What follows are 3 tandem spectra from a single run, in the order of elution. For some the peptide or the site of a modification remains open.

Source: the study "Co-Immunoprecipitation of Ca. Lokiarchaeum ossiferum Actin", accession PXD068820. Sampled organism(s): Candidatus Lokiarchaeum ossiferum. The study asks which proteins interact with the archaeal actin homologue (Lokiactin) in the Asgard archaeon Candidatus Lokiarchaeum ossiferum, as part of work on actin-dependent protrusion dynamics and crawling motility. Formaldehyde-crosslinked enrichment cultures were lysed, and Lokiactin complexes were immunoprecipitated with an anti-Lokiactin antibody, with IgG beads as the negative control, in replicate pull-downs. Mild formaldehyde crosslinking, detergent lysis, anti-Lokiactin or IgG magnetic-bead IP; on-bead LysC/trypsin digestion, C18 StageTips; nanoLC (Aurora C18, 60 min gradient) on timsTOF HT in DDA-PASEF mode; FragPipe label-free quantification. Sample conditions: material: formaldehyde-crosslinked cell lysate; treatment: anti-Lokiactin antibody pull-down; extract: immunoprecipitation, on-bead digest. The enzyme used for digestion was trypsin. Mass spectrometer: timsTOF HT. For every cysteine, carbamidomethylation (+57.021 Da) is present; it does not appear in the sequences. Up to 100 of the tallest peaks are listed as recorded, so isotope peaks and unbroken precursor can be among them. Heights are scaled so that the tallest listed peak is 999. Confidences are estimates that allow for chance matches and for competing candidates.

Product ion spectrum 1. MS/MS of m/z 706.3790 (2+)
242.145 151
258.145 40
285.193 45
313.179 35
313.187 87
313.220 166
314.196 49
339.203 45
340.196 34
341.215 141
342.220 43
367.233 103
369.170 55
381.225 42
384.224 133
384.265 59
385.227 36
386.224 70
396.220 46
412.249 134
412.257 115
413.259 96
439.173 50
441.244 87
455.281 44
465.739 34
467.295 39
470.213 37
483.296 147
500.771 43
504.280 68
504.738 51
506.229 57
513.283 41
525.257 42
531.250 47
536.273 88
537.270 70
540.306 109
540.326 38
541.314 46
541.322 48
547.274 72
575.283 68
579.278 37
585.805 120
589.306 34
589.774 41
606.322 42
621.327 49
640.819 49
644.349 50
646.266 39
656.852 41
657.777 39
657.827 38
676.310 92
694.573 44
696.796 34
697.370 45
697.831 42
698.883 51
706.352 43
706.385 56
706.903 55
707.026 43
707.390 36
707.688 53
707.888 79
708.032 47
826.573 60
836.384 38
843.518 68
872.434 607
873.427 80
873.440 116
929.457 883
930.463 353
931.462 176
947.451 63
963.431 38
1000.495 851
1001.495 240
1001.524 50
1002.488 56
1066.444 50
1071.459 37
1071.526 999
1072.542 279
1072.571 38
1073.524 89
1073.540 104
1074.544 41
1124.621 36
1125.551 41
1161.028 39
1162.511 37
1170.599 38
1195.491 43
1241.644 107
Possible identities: unidentified

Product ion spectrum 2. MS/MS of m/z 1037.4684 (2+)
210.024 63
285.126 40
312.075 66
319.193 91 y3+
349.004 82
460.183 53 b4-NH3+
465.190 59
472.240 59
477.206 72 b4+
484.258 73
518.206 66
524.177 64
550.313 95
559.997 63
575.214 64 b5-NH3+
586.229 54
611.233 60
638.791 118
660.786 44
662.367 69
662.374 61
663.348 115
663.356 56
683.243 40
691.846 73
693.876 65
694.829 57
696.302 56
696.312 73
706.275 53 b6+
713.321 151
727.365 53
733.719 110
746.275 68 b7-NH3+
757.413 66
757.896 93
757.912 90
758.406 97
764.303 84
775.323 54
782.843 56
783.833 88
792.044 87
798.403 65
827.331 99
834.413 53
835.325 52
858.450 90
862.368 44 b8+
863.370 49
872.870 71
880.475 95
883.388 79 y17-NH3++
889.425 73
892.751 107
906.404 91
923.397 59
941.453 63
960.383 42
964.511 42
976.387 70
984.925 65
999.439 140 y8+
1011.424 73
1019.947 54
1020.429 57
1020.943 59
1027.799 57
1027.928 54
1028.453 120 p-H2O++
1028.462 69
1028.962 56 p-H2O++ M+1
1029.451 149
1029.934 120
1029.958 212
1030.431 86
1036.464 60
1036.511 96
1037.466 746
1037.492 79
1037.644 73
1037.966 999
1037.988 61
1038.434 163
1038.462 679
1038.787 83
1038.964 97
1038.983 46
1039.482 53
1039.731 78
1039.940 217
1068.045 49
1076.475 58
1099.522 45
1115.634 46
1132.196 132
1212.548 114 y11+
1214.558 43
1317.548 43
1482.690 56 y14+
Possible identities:
- QYANDNGVGGVWTYDDATK	40%

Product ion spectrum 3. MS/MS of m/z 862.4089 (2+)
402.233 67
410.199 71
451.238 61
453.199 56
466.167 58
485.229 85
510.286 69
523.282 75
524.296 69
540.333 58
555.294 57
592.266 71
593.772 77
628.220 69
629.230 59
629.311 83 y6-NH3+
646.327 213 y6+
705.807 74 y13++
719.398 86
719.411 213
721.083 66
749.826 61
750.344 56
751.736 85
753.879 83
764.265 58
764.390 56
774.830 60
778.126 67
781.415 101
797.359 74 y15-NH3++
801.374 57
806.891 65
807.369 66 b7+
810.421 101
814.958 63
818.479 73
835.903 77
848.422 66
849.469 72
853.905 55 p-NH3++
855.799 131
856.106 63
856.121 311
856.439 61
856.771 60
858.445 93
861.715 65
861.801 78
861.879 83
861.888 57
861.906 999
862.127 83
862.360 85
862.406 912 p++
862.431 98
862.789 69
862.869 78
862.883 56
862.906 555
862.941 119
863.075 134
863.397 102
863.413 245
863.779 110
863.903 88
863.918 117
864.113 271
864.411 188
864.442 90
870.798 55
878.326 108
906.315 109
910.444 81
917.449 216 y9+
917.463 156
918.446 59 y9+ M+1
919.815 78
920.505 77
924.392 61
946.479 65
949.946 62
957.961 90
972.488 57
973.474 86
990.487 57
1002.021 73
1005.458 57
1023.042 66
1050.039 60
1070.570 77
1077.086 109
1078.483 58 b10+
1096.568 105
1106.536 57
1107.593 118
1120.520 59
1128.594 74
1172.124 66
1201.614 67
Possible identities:
- IISM(ox)GW(diox)AGVDPSVMGR	30%